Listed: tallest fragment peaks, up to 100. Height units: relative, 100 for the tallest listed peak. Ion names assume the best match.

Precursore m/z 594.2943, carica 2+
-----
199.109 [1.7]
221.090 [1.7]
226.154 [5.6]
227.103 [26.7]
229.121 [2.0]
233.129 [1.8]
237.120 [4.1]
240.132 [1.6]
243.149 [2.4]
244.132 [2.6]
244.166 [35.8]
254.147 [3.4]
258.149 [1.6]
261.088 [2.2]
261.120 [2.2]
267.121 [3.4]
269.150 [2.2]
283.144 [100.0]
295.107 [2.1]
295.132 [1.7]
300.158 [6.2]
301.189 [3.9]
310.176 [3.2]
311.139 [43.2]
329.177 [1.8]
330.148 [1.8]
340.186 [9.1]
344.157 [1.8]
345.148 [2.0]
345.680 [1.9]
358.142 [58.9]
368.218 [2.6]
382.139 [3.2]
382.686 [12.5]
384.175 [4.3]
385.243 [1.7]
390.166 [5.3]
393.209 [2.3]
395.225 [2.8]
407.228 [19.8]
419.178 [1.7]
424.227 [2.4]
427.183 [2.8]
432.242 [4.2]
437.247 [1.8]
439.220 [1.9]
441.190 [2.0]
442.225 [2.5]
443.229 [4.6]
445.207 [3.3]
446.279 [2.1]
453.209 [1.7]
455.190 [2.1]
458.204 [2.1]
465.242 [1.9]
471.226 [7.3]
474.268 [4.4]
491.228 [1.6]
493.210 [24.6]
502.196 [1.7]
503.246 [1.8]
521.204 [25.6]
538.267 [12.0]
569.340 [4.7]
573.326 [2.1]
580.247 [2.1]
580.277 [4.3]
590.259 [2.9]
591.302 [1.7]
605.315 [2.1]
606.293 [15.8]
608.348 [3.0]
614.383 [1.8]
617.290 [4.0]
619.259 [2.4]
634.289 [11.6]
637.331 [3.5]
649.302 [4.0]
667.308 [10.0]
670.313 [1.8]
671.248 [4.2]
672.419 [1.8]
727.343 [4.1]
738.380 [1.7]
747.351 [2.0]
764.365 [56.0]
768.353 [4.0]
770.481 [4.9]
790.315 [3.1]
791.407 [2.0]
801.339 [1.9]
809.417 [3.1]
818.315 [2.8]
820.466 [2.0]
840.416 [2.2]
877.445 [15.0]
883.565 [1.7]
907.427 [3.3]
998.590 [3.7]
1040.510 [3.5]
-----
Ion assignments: 244.166 y2, 407.228 y3, 538.267 y4, 667.308 y5, 764.365 y6, 382.686 y6^2, 877.445 y7, 439.220 y7^2, 1040.510 y8, 311.139 b2, 424.227 b3, 226.154 y2-H2O, 649.302 y5-H2O, 747.351 y6-NH3, 283.144 a2, 199.109 internal PE-CO, 227.103 internal PE, 261.088 internal EM, 340.186 internal LPE, 358.142 internal PEM, 471.226 internal LPEM, 503.246 internal YLPE, 521.204 internal PEMY
Candidate: FYLPEMYPK
How sure: very strong
Molecular formula: C59H82N10O14S; Precursor mass error: +0.7 ppm; Share of listed intensity explained: 64%; Cleavages seen: 7 of 8; Residues whose order the peaks leave open: P8-K9

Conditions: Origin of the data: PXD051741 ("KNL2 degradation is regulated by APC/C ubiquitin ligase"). The sample is from Arabidopsis thaliana. Sample details: extract: IgG bead affinity purification, in-gel tryptic digest. The digest was prepared with trypsin. What were the spectra measured on? maXis.